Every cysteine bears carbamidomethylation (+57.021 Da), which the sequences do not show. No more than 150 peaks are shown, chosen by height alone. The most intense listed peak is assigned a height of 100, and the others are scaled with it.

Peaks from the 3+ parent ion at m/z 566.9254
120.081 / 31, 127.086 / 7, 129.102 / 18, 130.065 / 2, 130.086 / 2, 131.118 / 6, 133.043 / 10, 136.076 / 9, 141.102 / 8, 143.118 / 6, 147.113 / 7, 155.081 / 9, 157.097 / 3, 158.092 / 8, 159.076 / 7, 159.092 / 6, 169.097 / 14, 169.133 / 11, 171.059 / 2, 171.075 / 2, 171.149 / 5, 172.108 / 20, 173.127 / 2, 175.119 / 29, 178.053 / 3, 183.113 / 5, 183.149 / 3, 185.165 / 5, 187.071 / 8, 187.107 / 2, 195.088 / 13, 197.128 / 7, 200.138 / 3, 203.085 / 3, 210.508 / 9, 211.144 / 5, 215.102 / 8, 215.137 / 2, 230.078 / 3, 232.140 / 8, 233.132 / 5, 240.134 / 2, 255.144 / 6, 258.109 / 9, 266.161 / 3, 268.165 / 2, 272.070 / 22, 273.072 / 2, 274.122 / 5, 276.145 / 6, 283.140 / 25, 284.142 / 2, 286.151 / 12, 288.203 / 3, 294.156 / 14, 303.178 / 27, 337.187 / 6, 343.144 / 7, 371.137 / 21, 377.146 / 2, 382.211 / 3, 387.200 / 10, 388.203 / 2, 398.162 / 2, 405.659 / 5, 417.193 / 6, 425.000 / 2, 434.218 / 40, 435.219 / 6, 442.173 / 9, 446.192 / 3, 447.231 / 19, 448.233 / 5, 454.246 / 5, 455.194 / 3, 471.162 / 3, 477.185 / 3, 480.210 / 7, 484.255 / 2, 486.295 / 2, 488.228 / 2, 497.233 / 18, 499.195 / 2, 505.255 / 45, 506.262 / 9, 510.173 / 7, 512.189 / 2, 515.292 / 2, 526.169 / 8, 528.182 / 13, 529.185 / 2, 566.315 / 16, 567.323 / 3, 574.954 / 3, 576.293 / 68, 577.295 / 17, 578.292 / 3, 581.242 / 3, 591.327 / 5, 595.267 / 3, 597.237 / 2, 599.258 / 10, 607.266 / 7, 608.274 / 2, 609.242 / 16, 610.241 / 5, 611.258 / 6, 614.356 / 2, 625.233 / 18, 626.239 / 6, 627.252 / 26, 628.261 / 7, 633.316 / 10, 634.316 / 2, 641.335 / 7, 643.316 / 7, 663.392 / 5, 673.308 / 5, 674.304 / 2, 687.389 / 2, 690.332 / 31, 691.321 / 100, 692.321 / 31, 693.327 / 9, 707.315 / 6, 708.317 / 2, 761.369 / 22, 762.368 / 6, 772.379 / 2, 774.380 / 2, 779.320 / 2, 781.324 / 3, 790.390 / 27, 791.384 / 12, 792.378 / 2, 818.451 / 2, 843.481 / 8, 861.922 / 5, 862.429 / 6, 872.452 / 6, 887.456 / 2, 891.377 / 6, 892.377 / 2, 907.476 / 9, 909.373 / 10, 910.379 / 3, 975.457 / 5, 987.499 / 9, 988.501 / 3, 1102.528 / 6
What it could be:
1. DW[Dioxidation]HGVPGQVDAAMAGR (confidence 85%)
2. something unlisted (confidence 15%)
Modifications: dioxidation on W2; Molecular formula: C71H107N23O24S; Calculated mass: 1697.7580 Da; Mass error: -2.1 ppm; Intensity explained: 55%; Bonds covered: 13 of 15; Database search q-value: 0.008; Taxon: Homo sapiens; Observed mass: 1697.754 Da; Order not fixed by the main ion series: D1-H3
Ions assigned:
internal PG-28: 127.086
internal GV-28: 129.102
internal PG: 155.081
internal GV: 157.097
y(1)-17: 158.092
internal DA-28: 159.076
imm. W: 159.092
internal VP-28: 169.133
y(1): 175.119
internal DA: 187.071
internal VD-28: 187.107
internal HG: 195.088
internal VP: 197.128
internal AM: 203.085
internal VD: 215.102
y(2): 232.140
internal DAA: 258.109
internal AAM: 274.122
internal PGQ: 283.140
internal PGQ 13C: 284.142
y(3)-17: 286.151
internal HGV: 294.156
y(3): 303.178
internal VPGQ: 382.211
y(4)-17: 417.193
y(4): 434.218
y(4) 13C: 435.219
b(8)-18^2+: 446.192
b(8)^2+: 455.194
b(3): 471.162
internal PGQVD: 497.233
y(5): 505.255
y(5) 13C: 506.262
b(4)-18: 510.173
b(4): 528.182
b(4) 13C: 529.185
y(6): 576.293
y(6) 13C: 577.295
a(5): 599.258
b(5)-18: 609.242
b(5)-18 13C: 610.241
b(5): 627.252
b(5) 13C: 628.261
y(7)-18: 673.308
y(7): 691.321
y(7) 13C: 692.321
y(7) 13C2: 693.327
y(8)-18: 772.379
b(7): 781.324
y(8): 790.390
b(8)-18: 891.377
b(8)-18 13C: 892.377
y(10): 975.457

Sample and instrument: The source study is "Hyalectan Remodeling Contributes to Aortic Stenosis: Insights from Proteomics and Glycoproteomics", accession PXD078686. Biological source: Homo sapiens. Sample conditions: material: aortic valve leaflet; extract: 4 M guanidine hydrochloride extract (core matrisome), deglycosylated. The sample was digested using trypsin. How were the spectra acquired? On Q Exactive HF, using HCD.